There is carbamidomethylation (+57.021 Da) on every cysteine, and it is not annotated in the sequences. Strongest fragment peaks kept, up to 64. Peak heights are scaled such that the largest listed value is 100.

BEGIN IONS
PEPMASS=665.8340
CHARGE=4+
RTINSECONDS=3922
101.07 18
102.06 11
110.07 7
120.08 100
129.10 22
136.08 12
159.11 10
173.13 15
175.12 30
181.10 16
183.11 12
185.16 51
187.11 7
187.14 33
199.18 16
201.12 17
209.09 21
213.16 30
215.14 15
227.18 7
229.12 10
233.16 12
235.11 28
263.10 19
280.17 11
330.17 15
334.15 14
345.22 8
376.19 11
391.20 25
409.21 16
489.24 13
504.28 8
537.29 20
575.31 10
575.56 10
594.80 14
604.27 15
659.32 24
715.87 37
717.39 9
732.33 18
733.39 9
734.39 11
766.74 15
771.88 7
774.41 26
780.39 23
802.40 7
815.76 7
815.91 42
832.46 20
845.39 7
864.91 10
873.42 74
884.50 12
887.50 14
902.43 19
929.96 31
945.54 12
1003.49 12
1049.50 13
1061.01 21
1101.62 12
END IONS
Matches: {"EPVTLDFLDAELEDENKEEIRR": "near certain"}
PTMs: none
Precursor error: +3.5 ppm
Explained intensity: 56%
Cleavages seen: 11 of 21
Residues the ladder does not order: E1-L5, E15-R21
Peak identities:
  102.06 a1
  120.08 Imm-F
  173.13 internal VT-CO
  175.12 y1
  183.11 internal VT-H2O
  187.14 internal TL-CO
  201.12 internal VT
  209.09 b2-H2O
  215.14 internal TL
  229.12 internal LD
  235.11 internal DF-CO
  263.10 internal DF
  330.17 internal TLD
  376.19 internal LDF
  409.21 b4-H2O
  537.29 y8++
  594.80 y9++
  659.32 y10++
  715.87 y11++
  771.88 y12-NH3++
  780.39 y12++
  802.40 b7
  815.91 y13++
  864.91 y14-NH3++
  873.42 y14++
  929.96 y15++
  1003.49 y16++
  1061.01 y17++

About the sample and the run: The sample was prepared from Homo sapiens. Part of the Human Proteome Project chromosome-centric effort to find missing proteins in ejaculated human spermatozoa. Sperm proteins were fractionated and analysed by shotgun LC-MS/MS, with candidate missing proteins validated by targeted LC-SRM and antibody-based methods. Peptides were generated by digestion with trypsin. The technique used to fragment the peptides was HCD.